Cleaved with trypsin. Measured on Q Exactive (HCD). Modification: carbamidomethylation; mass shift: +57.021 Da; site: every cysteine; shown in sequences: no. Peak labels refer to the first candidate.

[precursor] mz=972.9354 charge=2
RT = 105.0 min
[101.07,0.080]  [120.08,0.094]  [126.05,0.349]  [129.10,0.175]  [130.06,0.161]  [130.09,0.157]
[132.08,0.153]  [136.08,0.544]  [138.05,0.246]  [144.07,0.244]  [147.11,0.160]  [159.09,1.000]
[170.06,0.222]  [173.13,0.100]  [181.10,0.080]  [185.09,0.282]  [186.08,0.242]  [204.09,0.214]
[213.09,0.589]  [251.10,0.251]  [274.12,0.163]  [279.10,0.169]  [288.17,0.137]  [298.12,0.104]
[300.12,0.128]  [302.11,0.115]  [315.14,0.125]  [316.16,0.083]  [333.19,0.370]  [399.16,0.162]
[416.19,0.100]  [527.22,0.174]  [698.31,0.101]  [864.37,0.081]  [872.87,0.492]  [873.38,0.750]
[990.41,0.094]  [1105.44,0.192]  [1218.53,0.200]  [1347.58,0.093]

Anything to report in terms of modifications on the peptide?
Modifications to report: none.

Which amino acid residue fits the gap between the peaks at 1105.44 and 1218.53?
The gap amounts to 113.09; the matching residue is leucine or isoleucine (L/I) at residue mass 113.08.

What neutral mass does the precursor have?
1943.856 Da, where the mass equals 2 times (m/z − 1.00728).

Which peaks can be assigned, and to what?
- 147.11: y(1)+
- 333.19: y(2)+
- 698.31: y(5)+
- 990.41: y(7)+
- 1105.44: y(8)+
- 1218.53: y(9)+
- 872.87: y(13)++
- 129.10: y(1)-H2O+
- 130.09: y(1)-NH3+
- 316.16: y(2)-NH3+
- 864.37: y(13)-NH3++
- 173.13: a(2)+
- 300.12: internal SPD
- 399.16: internal PDW
- 527.22: internal PDWQ
- 101.07: Imm-Q
- 136.08: Imm-Y
- 159.09: Imm-W
- 873.38: y(13)++ isotope

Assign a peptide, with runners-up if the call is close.
LSPDWQIDYESYDWK
How sure: 0.99

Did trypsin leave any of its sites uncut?
Missed cleavages: none.

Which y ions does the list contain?
y1, y2, y5, y7, y8, y9 and y13.